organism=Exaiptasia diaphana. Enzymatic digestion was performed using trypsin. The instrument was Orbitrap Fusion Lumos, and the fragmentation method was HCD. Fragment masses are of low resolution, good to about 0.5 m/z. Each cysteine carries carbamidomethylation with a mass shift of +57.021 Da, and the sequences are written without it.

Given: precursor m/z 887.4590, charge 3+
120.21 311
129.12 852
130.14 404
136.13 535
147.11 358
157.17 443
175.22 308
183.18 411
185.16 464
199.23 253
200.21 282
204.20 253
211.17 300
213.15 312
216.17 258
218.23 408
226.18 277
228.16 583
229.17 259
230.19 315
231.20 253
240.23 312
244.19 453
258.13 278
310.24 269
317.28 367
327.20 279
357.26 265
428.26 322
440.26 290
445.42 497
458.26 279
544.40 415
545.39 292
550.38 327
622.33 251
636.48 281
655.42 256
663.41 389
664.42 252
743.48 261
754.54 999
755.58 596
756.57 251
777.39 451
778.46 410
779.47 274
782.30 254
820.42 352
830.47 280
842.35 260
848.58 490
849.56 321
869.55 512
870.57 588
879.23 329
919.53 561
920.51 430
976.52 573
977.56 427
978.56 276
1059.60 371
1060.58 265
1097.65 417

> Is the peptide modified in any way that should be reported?
Negative.

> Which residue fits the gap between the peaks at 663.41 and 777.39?
The peaks are 113.98 apart, matching asparagine (N) with residue mass 114.04.

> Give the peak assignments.
147.11 is y1+, 218.23 is y2+, 317.28 is y3+, 445.42 is y4+, 544.40 is y5+, 754.54 is y7+, 869.55 is y8+, 1097.65 is y10+, 185.16 is b2+, 550.38 is b5+, 663.41 is b6+, 777.39 is b7+, 848.58 is b8+, 919.53 is b9+, 976.52 is b10+, 782.30 is b15++, 129.12 is y1-H2O+, 200.21 is y2-H2O+, 157.17 is a2+, 830.47 is b8-H2O+ or b16-H2O++, 755.58 is y7+ iso1, 849.56 is b8+ iso1, 977.56 is b10+ iso1

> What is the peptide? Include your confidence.
AIIDHLNAAGTTQQENNDPIVQVAK (prob. 99%)

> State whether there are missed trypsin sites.
None present.

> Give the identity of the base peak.
The annotation at m/z 754.54 is y7+, which stands for the last 7 residues (PIVQVAK), charge 1+.

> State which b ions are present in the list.
b2, b5, b6, b7, b8, b9, b10 and b15.

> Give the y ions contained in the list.
y1, y2, y3, y4, y5, y7, y8 and y10.